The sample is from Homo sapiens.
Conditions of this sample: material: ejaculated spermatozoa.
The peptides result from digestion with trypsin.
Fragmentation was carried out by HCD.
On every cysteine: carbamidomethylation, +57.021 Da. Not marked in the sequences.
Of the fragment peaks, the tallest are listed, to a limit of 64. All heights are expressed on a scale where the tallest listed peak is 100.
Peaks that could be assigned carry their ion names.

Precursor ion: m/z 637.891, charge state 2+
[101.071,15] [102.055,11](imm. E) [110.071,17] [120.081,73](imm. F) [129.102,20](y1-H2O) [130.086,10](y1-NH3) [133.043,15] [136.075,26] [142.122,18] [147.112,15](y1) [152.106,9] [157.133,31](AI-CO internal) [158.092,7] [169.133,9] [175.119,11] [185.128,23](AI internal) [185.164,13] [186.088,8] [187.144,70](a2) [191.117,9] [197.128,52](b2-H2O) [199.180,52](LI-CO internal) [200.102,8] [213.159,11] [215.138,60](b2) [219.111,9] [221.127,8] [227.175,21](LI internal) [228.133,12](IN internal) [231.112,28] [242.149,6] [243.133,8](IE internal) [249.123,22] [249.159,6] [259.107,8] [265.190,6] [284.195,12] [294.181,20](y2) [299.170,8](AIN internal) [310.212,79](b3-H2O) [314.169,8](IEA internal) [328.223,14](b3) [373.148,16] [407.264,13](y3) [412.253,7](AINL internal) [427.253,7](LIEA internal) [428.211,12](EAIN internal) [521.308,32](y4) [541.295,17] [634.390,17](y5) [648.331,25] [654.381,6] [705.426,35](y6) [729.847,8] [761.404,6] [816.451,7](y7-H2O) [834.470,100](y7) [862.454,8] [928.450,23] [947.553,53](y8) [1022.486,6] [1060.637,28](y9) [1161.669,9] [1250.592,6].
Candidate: LTLIEAINLFK
Confidence: confident, 99%
Modified residues: none; Formula: C61H103N13O16; Intensity explained: 69%; Bonds covered: 9 of 10; Protein match: Dynein axonemal heavy chain 10 (DNAH10, Q8IVF4); Protein positions: 787-797; Order taken from the database: L1-T2